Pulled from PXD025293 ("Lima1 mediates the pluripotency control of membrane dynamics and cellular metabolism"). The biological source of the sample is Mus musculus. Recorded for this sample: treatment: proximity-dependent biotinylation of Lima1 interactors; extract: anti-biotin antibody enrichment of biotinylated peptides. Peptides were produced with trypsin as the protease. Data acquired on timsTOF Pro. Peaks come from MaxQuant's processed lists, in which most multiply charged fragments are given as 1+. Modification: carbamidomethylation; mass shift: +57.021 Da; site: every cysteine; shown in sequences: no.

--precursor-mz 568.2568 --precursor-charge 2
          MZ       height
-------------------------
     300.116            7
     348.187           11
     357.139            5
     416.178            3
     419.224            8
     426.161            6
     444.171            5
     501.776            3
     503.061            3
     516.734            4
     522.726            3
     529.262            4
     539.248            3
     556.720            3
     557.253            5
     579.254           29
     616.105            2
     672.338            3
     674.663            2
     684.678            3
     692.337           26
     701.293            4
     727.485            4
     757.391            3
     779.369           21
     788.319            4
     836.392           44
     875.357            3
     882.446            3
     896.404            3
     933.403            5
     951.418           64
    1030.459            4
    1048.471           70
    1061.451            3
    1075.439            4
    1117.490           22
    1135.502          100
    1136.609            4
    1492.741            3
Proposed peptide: SPDGSLCASGGK, probability 0.99
PTMs: only the fixed ones
Error: +1.3 ppm
Cleavages seen: 9 of 11
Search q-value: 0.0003
Protein's organism: Mus musculus
Neutral mass: 1134.499 Da
Peptide ends: one end was not made by the enzyme
Order not shown by the fragments: G10-K12
Matched peaks: 300.12 b3, 348.19 y4, 357.14 b4, 416.18 a5, 419.22 y5, 426.16 b5-H2O, 444.17 b5, 529.26 a6, 539.25 b6-H2O, 557.25 b6, 579.25 y6, 692.34 y7, 779.37 y8, 788.32 b8, 836.39 y9, 875.36 b9, 933.40 y10-H2O, 951.42 y10, 1030.46 y11-H2O, 1048.47 y11, 1135.50 prec